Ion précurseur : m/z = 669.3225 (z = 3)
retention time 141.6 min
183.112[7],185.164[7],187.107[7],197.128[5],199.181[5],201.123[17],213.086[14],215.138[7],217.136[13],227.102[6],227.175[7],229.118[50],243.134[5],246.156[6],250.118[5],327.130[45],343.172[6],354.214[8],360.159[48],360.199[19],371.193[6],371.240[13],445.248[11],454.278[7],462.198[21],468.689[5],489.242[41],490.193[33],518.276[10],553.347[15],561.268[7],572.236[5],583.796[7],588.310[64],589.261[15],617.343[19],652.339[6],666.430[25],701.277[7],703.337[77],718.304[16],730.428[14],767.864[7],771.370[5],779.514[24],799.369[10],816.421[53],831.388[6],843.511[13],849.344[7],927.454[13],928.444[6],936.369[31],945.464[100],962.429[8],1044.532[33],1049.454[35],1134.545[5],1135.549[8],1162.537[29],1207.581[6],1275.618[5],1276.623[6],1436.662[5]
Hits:
  IDMIPDNYVELDVENAR, probability 99%
Mods: none; Chemical formula: C86H136N22O31S; Matched intensity: 62%; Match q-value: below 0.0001; Species: Chlorobaculum tepidum
Annotation: 201.123 = a2, 213.086 = PD internal, 215.138 = EL-CO internal, 229.118 = b2, 243.134 = EL internal, 246.156 = y2, 327.130 = PDN internal, 343.172 = y3-NH3, 360.159 = b3, 360.199 = y3, 489.242 = y4, 490.193 = PDNY internal, 588.310 = y5, 589.261 = PDNYV internal, 703.337 = y6, 718.304 = PDNYVE internal, 771.370 = a7, 799.369 = b7, 816.421 = y7, 927.454 = y8-H2O, 928.444 = y8-NH3, 945.464 = y8, 962.429 = b8, 1044.532 = y9, 1436.662 = y12
Probable second peptide in the scan: YEERQDDLIILVM[Oxidation]PVR (3+, m/z 669.02): 371.240 = y3, 518.276 = y4, 617.343 = y5, 730.428 = y6, 843.511 = y7, 936.369 = b7, 1049.454 = b8, 1162.537 = b9, 1275.618 = b10

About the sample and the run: Species sampled: Chlorobaculum tepidum TLS. Sample details: material: whole cell lysate; time: 20 hours post incubation. Proteins were cut into peptides with trypsin. Fragment ions were generated by HCD.